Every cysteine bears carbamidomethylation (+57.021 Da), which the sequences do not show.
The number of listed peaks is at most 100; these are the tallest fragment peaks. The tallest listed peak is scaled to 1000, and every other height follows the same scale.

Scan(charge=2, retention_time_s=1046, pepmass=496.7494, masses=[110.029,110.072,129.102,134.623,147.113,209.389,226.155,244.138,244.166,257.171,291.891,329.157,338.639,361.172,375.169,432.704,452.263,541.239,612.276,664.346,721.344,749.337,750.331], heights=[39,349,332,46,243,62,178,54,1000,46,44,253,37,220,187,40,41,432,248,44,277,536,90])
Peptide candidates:
1. GRDPDAHPK	0.99
PTMs: none | Calculated monoisotopic mass: 991.4835 Da | Precursor mass error: +0.7 ppm | Matched intensity: 86% | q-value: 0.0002 | Source protein: WASH complex subunit 2A (WASHC2A, Q641Q2) | Organism: Homo sapiens | Residues whose order the peaks leave open: G1-D3, P4-D5
Labelled peaks: 147.113 (y1); 244.166 (y2); 452.263 (y4); 664.346 (y6); 329.157 (b3); 541.239 (b5); 612.276 (b6); 749.337 (b7); 375.169 (b7++); 129.102 (y1-H2O); 226.155 (y2-H2O); 721.344 (a7); 110.072 (immonium H)

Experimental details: Source species: Homo sapiens. Recorded for this sample: run type: fraction series; material: kidney cortex biopsy, pooled; fraction: gel slice 05. Cleaved with trypsin. Instrument = Q Exactive HF.